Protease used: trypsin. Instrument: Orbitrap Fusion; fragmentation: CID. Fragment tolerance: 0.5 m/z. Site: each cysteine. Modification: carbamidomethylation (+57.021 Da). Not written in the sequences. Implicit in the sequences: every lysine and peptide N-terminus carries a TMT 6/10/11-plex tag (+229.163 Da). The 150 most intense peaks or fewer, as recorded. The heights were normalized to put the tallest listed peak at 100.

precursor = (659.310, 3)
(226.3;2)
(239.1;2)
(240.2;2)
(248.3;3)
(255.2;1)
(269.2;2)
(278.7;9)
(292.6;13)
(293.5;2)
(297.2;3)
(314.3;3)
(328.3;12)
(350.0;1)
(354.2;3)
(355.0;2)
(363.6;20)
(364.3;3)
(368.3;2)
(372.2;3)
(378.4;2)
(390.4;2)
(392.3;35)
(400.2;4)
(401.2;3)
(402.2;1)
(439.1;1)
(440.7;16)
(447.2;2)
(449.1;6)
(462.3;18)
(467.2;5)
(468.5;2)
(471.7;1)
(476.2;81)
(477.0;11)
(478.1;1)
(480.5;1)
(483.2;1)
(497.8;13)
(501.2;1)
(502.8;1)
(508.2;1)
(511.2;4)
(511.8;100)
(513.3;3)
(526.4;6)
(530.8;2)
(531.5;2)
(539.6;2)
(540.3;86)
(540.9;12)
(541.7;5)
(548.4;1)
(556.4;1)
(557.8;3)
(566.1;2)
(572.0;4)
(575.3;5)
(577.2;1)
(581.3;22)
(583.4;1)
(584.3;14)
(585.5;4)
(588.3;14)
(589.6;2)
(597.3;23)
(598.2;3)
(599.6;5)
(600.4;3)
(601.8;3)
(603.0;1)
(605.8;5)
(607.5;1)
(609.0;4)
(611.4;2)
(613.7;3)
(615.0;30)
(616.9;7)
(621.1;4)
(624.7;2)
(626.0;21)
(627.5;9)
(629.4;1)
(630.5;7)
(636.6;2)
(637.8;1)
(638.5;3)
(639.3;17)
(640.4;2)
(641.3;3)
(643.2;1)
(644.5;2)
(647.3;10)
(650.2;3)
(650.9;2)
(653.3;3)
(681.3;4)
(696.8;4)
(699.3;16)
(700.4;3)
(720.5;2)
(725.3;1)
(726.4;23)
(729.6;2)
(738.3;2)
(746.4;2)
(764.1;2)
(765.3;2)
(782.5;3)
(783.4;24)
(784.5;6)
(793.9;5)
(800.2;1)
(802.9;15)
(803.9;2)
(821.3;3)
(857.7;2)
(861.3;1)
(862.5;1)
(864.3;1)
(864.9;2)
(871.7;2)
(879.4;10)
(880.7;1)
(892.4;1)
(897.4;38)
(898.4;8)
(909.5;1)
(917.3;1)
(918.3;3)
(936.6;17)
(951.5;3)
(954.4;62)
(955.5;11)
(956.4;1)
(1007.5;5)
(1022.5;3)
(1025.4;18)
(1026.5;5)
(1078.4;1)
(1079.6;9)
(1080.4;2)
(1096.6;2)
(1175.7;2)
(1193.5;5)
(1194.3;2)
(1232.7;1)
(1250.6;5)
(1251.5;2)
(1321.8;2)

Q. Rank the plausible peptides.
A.
  CGHAAGPAAGPTPTEHTD, probability 99%

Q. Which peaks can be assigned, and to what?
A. 372.2 y3, 699.3 y6, 897.4 y8, 954.4 y9, 1025.4 y10, 513.3 y10^2, 1096.6 y11, 1193.5 y12, 597.3 y12^2, 1250.6 y13, 626.0 y13^2, 696.8 y15^2, 447.2 b2, 584.3 b3, 292.6 b3^2, 328.3 b4^2, 726.4 b5, 363.6 b5^2, 783.4 b6, 392.3 b6^2, 440.7 b7^2, 951.5 b8, 476.2 b8^2, 1022.5 b9, 511.8 b9^2, 1079.6 b10, 540.3 b10^2, 639.3 b12^2, 802.9 b15^2, 581.3 b16^3, 615.0 b17^3, 681.3 y6-H2O, 879.4 y8-H2O, 1007.5 y10-H2O, 585.5 b3+i, 700.4 y6+i, 784.5 b6+i, 898.4 y8+i, 955.5 y9+i, 1026.5 y10+i, 1194.3 y12+i, 1251.5 y13+i

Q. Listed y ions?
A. y3, y6, y8, y9, y10, y11, y12, y13 and y15.